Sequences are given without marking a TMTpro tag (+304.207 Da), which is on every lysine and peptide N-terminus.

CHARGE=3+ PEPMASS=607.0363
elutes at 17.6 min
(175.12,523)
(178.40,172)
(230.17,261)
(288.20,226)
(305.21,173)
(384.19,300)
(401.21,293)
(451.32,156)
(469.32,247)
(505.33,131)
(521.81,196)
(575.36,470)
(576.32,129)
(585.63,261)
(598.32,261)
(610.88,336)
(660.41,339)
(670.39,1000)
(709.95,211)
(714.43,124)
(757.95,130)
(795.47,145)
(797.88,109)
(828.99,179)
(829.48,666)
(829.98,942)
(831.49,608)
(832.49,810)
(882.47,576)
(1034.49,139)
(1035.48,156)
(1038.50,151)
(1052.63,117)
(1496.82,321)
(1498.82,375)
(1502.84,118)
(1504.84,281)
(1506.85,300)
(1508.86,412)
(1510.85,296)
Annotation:
y1+ +R	175.12
y3+ +PE	401.21
y6+ +AVV	670.39
y8+ +PD	882.47
y10++ +IK	714.43
b2+ +SI	505.33
b3++ +K	469.32
b5++ +PD	575.36
b6++ +A	610.88
b7++ +V	660.41
b8++ +V	709.95
y3-NH3+	384.19
cleaved tag	305.21
Proposed peptides:
- SIKPDAVVPER (firm, 99%)
Modifications: only the fixed ones
Molecular formula: C69[13C]14H141N17[15N]4O23
Calculated mass: 1818.0860 Da
Intensity explained: 37%
Protein: F-actin capping regulator BSP1 (BSP1, Q06604)
Location: 225-235
Order not shown by the fragments: P4-D5, P9-E10

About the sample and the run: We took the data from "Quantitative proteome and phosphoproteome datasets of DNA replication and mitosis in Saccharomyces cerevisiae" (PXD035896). Sample species: Saccharomyces cerevisiae. Conditions of this sample: strain: W303; material: cells; genotype: wild type; medium: YEPD (yeast extract, peptone, glucose); method: TMT isobaric labelling. Digest: trypsin. Peptides were fragmented with HCD.